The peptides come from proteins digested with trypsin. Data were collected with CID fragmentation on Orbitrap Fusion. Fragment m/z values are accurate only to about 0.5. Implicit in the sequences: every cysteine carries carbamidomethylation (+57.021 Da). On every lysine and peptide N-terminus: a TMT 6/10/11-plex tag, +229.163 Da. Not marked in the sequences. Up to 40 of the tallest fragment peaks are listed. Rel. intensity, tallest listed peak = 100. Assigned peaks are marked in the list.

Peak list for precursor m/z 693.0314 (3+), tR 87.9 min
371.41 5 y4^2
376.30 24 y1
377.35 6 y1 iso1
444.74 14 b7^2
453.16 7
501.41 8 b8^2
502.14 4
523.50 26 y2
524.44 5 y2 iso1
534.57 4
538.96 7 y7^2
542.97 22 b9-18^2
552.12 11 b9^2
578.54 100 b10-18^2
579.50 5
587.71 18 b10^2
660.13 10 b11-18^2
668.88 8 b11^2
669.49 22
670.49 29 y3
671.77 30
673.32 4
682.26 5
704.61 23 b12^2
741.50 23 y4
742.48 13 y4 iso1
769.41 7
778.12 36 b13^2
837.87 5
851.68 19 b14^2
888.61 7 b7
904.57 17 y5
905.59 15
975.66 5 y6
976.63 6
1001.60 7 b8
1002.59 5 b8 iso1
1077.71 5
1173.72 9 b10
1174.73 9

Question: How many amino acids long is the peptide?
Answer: The peptide is 15 residues long.

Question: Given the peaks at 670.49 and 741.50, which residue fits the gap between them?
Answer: The residue matching the gap of 71.01 is alanine (A), residue mass 71.04.

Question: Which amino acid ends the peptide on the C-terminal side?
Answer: It is lysine (K).

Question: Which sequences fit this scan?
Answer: NSQSGNALTAYAM[Oxidation]FK
ID confidence: 0.99
Other possibilities: n/a